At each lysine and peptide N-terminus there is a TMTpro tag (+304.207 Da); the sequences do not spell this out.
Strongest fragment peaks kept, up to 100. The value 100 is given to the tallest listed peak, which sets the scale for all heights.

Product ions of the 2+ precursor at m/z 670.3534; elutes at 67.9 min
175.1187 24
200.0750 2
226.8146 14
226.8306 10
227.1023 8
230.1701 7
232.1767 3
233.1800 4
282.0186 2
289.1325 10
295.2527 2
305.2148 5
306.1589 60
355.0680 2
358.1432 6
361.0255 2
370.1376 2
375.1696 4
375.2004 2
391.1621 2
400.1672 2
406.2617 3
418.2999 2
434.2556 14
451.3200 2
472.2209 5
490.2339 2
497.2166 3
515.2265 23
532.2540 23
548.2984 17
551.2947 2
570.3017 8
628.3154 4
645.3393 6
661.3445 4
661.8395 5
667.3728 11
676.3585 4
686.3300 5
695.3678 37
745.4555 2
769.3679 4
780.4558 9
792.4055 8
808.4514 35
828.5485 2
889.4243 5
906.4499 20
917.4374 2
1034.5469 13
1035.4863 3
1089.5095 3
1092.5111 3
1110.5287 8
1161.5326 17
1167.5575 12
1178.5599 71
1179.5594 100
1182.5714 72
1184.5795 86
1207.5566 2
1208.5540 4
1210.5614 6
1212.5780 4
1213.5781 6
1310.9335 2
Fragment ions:
m/z 175.1187: y1 +R
m/z 306.1589: y2 +M
m/z 532.2540: y4 +PE
m/z 645.3393: y5 +L
m/z 792.4055: y6 +F
m/z 906.4499: y7 +N
m/z 434.2556: b1 +E
m/z 548.2984: b2 +N
m/z 695.3678: b3 +F
m/z 808.4514: b4 +L
m/z 1034.5469: b6 +PE
m/z 289.1325: y2-NH3
m/z 515.2265: y4-NH3
m/z 628.3154: y5-NH3
m/z 889.4243: y7-NH3
m/z 406.2617: a1
m/z 667.3728: a3
m/z 780.4558: a4
m/z 661.3445: parent-H2O^2
m/z 661.8395: parent-NH3^2
m/z 358.1432: internal PEM
m/z 375.2004: internal NFL
m/z 305.2148: whole tag
Candidate: ENFLPEMR
Est. probability: 99%
Molecular formula: C53[13C]7H95N13[15N]2O17S
Precursor error: -0.3 ppm
Backbone bonds with an ion: 6 of 7
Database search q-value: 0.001
Neutral mass: 1338.692 Da
Residues the ladder does not order: P5-E6

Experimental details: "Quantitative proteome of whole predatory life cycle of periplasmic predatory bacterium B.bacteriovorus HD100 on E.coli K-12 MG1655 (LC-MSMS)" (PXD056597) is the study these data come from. Sample source (organism): Bdellovibrio bacteriovorus HD100. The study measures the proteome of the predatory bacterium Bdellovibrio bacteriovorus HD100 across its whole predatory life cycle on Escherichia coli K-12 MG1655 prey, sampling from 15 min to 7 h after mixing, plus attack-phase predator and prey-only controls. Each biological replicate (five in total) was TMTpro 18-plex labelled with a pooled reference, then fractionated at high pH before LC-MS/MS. Sample details: strain: HD100 and K-12 MG1655; material: cell pellet; genotype: wild type; medium: Ca/HEPES buffer. Digestion enzyme: trypsin. For these measurements the instrument was Orbitrap Fusion Lumos.